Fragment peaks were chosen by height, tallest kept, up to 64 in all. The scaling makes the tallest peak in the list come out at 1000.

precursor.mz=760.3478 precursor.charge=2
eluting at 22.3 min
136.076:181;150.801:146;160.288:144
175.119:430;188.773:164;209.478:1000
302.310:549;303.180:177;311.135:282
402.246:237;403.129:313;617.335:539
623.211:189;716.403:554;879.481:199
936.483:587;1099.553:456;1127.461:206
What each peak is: 936.48 -> y8 | 716.40 -> y6 | 617.34 -> y5 | 1099.55 -> y9 | 175.12 -> y1 | 403.13 -> b4-H2O | 402.25 -> y3 | 879.48 -> y7 | 623.21 -> b6-H2O | 136.08 -> imm Y | 303.18 -> y2
What it could be:
- ESGM[Oxidation]YGYVSQVQR: secure
Mods: oxidation on M4
Explained intensity: 61%
Neutral mass: 1518.681 Da

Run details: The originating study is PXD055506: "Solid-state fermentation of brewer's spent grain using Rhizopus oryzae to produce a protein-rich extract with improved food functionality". The study's record names Hordeum vulgare and Rhizopus arrhizus. Enzyme used for proteolysis: trypsin. Data were collected with HCD fragmentation on Q Exactive HF.